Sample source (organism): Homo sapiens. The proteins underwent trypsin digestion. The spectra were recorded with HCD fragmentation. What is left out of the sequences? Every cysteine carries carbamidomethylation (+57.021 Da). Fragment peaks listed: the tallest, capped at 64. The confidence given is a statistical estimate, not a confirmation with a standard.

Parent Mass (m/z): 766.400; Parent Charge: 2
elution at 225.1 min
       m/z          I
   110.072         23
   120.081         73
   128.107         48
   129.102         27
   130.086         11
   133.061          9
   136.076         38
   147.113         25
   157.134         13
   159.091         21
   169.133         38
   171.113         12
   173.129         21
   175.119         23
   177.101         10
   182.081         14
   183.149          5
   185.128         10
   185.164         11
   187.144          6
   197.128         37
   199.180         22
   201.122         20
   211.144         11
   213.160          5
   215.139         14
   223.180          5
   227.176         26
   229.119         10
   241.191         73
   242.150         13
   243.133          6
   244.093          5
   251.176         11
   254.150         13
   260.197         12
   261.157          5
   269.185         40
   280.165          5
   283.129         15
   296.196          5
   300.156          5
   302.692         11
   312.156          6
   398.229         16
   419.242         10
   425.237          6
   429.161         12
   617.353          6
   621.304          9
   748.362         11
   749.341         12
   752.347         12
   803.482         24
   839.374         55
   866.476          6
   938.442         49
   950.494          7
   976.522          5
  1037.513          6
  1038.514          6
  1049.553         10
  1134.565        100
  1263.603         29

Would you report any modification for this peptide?
Yes, it has acetylation on the N-terminus.

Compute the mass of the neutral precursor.
Multiplying (m/z − 1.00728) by 2 gives a neutral mass of 1530.785 Da.

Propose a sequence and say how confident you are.
(+42.01)-LLEPVVSMSDMLR
Reliability: almost certain

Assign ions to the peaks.
a1 (128.11), y1 (175.12), a2 (241.19), b2-H2O (251.18), b2 (269.19), int. PVV (296.20), b3 (398.23), y3 (419.24), int. EPVV (425.24), y5 (621.30), y6 (752.35), y7 (839.37), y8 (938.44), y9 (1037.51), y9 M+1 (1038.51), y10 (1134.57), y11 (1263.60)

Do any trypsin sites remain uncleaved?
There are none.

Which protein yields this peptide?
Vacuolar protein sorting-associated protein 4B (VPS4B, O75351), residues 404 to 416.